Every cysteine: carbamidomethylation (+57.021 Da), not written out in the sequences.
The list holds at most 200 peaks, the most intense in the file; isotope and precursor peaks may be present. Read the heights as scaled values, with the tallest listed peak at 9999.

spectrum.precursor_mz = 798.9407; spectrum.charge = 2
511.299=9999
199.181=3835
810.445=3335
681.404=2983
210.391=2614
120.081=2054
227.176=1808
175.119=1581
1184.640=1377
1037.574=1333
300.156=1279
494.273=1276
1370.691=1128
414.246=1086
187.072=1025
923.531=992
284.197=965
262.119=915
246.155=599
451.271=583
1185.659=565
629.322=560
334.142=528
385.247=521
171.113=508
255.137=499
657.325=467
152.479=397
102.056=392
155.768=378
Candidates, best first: {"LLGEFNLEGIPPAAR": "near certain, 99%"}
Modified residues: none | Precursor error: -0.2 ppm | Explained intensity: 84% | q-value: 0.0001 | Organism: Cupriavidus necator
Ions assigned: 175.119 [y(1)], 246.155 [y(2)], 414.246 [y(4)], 511.299 [y(5)], 681.404 [y(7)], 810.445 [y(8)], 923.531 [y(9)], 1037.574 [y(10)], 1184.640 [y(11)], 227.176 [b(2)], 284.197 [b(3)], 494.273 [y(5)-NH3], 657.325 [b(6)-NH3], 199.181 [a(2)], 171.113 [internal LG], 187.072 [internal GE], 262.119 [internal FN], 300.156 [internal LGE], 334.142 [internal GEF], 102.056 [E immonium], 120.081 [F immonium]

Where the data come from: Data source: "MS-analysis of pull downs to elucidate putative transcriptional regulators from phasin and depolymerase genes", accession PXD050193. The analysed material came from Cupriavidus necator H16. Recorded for this sample: strain: Re2058/pCB113 (derived from H16); material: promoter pull-down eluate from crude protein extract; medium: mineral salts medium with canola oil and urea; treatment: promoter DNA pull-down. The digestion used trypsin. What were the spectra measured on? Q Exactive HF. Processing: isotope clusters collapsed and converted to charge 1; other peaks left as measured.